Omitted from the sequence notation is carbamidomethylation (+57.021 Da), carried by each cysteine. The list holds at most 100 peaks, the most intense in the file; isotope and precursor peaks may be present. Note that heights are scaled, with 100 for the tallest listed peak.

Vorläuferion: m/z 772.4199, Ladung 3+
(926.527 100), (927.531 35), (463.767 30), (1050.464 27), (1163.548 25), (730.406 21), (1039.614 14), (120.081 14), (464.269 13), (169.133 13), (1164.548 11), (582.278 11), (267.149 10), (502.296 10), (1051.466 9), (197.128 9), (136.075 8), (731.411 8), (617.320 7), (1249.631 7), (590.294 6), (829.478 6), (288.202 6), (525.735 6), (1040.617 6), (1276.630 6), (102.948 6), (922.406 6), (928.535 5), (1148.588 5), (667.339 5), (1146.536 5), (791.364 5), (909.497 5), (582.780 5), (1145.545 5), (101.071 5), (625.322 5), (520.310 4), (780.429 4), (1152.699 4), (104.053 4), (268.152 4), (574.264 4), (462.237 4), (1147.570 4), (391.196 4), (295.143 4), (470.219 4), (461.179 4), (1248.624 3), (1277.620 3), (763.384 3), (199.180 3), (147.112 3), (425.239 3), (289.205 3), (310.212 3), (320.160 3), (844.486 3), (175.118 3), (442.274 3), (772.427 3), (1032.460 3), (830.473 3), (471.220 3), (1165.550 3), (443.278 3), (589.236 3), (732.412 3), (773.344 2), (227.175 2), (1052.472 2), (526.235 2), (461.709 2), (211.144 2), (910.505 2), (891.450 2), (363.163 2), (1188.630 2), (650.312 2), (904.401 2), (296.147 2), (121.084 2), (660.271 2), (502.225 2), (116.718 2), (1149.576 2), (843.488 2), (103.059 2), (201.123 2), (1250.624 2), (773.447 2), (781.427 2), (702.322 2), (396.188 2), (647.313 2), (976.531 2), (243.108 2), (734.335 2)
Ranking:
1) VGYAAQGSGMQLIIPVLDNQLK (prob. 0.99)
Mods: none; Elemental formula: C103H171N27O31S; Precursor mass error: +1.0 ppm; Bonds covered: 16 of 21; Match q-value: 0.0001; Protein: Proteasome subunit beta (AXG93_154s1130, A0A176VI70); Observed mass: 2314.238 Da
Peaks accounted for: 101.071 = immonium Q | 104.053 = immonium M | 136.075 = immonium Y | 147.112 = y1 | 169.133 = int. PV-CO | 197.128 = int. PV | 199.180 = int. LI-CO | 211.144 = int. IP | 227.175 = int. LI | 243.108 = int. NQ | 310.212 = int. IPV | 320.160 = b3 | 363.163 = int. GYAA | 391.196 = b4 | 425.239 = int. PVLD | 462.237 = b5 | 463.767 = y8++ | 464.269 = y8++ isotope | 471.220 = int. LDNQ | 502.296 = y4 | 520.310 = y9++ | 590.294 = b6 | 617.320 = y5 | 647.313 = b7 | 667.339 = int. PVLDNQ | 730.406 = y6 | 731.411 = y6 isotope | 732.412 = y6 2nd isotope | 791.364 = b9 | 829.478 = y7 | 904.401 = b10-H2O | 909.497 = y8-NH3 | 910.505 = y8-NH3 isotope | 922.406 = b10 | 926.527 = y8 | 927.531 = y8 isotope | 928.535 = y8 2nd isotope | 1032.460 = b11-H2O | 1039.614 = y9 | 1040.617 = y9 isotope | 1050.464 = b11 | 1051.466 = b11 isotope | 1052.472 = b11 2nd isotope | 1145.545 = b12-H2O | 1152.699 = y10 | 1163.548 = b12 | 1164.548 = b12 isotope | 1165.550 = b12 2nd isotope | 1276.630 = b13

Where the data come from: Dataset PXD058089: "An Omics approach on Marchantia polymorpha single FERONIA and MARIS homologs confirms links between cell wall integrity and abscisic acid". Sample from Marchantia polymorpha. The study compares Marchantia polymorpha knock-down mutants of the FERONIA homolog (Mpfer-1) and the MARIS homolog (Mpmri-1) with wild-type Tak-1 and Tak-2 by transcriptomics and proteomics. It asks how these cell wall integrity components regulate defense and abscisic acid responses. Conditions of this sample: run type: fraction series; material: thallus with rhizoids; pooled conditions: Tak-1, Tak-2, Mpfer-1, Mpmri-1; extract: strong cation exchange fractionation; fraction: SCX fraction 7. For digestion, trypsin was used. Instrument: Q Exactive Plus (fragmentation by HCD).